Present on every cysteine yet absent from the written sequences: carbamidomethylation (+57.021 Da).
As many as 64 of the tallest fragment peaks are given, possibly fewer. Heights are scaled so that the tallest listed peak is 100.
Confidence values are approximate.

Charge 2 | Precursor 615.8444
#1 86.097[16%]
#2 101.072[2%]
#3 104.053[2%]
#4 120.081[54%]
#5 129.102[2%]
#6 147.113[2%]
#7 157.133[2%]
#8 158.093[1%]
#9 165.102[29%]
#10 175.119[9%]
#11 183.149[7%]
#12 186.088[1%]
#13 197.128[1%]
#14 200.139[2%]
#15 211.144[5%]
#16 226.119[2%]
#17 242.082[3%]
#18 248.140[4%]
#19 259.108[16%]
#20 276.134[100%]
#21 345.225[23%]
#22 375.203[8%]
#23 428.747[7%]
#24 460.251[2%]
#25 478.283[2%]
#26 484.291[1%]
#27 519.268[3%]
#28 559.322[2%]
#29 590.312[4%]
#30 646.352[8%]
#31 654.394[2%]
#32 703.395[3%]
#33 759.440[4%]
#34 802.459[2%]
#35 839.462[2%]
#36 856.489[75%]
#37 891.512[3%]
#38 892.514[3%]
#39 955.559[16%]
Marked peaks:
ion	m/z
y1	175.119
y3	345.225
y4	460.251
y5	559.322
y6	646.352
y7	759.440
y8	856.489
y8²⁺	428.747
y9	955.559
y9²⁺	478.283
b2	276.134
b3	375.203
y1-NH3	158.093
y8-NH3	839.462
b2-NH3	259.108
a2	248.140
int PL-CO	183.149
int VP	197.128
int PL	211.144
imm L/I	86.097
imm Q	101.072
imm F	120.081
Proposed sequence: FQVPLSVDGIR
Certainty: 0.99
PTMs: none; Mass error: -2.1 ppm; Bond coverage: 8 of 10; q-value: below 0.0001; Protein match: TonB-dependent receptor (Pden_1171, A1B182); Species: Paracoccus denitrificans; Neutral mass: 1229.674 Da; Residues the ladder does not order: F1-Q2, G9-I10

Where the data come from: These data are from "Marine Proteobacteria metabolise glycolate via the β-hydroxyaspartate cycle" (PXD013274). Organism: Paracoccus denitrificans PD1222. Digestion enzyme: trypsin. Measurements were performed with Q Exactive as the instrument.